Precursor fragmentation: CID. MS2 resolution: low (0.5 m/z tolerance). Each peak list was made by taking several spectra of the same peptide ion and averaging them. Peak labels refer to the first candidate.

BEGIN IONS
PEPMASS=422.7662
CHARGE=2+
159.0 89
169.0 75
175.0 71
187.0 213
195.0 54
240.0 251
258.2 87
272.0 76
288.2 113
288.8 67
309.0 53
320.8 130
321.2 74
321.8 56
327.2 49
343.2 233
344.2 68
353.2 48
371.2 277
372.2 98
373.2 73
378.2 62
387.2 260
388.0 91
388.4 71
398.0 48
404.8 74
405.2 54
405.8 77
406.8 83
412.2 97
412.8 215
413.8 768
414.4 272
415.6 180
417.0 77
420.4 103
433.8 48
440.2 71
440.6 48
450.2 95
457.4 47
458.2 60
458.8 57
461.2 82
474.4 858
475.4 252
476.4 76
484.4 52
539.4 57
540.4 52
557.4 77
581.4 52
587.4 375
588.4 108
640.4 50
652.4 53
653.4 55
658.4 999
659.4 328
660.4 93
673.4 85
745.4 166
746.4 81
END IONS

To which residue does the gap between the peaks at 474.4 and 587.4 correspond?
Gap of 113.0 observed, consistent with residue mass 113.1 for leucine or isoleucine (L/I).

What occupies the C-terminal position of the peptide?
Arginine [R].

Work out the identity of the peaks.
ion	m/z
a2	159.0
b2-H2O	169.0
y1	175.0
b2	187.0
b3	258.2
y2	288.2
a4	343.2
b4-H2O	353.2
b4	371.2
b4 iso1	372.2
y3	387.2
prec-H2O++	413.8
b5-H2O	440.2
b5	458.2
y4	474.4
y4 iso1	475.4
b6	557.4
y5	587.4
y5 iso1	588.4
y6-H2O	640.4
b7-H2O	652.4
y6	658.4
y6 iso1	659.4
y7	745.4
y7 iso1	746.4

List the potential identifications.
* VSALSVIR 99%

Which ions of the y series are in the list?
y1, y2, y3, y4, y5, y6 and y7.

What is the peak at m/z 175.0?
m/z 175.0 is labelled y1, which refers to the last residue (R), charge 1+.

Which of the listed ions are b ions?
b2, b3, b4, b5 and b6.

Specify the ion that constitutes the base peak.
m/z 658.4, ion y6, the last 6 residues (ALSVIR), charge 1+.